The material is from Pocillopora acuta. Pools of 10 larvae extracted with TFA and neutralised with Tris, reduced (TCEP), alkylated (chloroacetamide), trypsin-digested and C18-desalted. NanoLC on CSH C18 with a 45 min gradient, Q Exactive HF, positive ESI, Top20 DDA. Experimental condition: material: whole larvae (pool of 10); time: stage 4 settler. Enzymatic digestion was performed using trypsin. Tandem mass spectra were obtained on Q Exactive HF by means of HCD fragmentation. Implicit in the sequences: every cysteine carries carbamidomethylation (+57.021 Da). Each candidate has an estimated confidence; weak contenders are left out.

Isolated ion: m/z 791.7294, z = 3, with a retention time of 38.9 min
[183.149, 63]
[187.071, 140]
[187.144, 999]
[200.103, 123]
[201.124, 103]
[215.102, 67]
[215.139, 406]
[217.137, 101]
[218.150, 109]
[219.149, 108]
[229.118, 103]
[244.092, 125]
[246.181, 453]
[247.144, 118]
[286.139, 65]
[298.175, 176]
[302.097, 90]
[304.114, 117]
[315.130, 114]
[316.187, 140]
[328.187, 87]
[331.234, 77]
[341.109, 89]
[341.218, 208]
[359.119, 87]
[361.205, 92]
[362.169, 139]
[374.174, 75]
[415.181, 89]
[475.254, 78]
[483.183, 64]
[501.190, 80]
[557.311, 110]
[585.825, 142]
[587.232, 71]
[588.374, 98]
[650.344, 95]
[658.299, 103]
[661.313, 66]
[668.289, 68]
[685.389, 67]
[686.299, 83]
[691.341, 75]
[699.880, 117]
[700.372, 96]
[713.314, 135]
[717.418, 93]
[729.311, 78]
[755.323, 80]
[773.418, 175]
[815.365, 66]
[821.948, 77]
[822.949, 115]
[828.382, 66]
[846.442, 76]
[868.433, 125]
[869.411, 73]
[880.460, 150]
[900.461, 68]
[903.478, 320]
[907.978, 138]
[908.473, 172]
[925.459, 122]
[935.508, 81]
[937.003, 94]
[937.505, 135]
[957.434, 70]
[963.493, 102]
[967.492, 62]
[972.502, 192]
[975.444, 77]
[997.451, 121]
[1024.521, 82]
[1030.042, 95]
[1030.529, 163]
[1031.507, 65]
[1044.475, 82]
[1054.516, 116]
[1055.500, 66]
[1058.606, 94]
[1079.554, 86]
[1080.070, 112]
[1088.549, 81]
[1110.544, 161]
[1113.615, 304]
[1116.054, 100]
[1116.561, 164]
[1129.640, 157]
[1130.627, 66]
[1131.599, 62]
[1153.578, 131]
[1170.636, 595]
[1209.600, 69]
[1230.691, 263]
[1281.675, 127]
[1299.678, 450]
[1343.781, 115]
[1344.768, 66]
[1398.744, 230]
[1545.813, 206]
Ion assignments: 246.181 -> y2; 361.205 -> y3; 588.374 -> y5; 717.418 -> y6; 846.442 -> y7; 903.478 -> y8; 1113.615 -> y10; 557.311 -> y10^2; 1170.636 -> y11; 585.825 -> y11^2; 1299.678 -> y12; 650.344 -> y12^2; 1398.744 -> y13; 699.880 -> y13^2; 1545.813 -> y14; 773.418 -> y14^2; 822.949 -> y15^2; 880.460 -> y16^2; 937.003 -> y17^2; 1030.042 -> y19^2; 1116.054 -> y21^2; 200.103 -> b3; 315.130 -> b4; 501.190 -> b6; 729.311 -> b8; 828.382 -> b9; 975.444 -> b10; 1281.675 -> y12-H2O; 483.183 -> b6-H2O; 957.434 -> b10-H2O; 1055.500 -> b21-H2O^2; 244.092 -> internal-AGD; 286.139 -> internal-VEG; 302.097 -> internal-DGE; 328.187 -> internal-LDV; 359.119 -> internal-GDGE; 362.169 -> internal-DVF; 415.181 -> internal-DGEL; 475.254 -> internal-LDVF; 937.505 -> y17^2+i; 1116.561 -> y21^2+i
Best match: AAGDGELDVFVEGPLGEEKVDVK [secure]
Molecular formula: C104H165N25O38; Precursor mass error: -3.5 ppm; Neutral mass: 2372.166 Da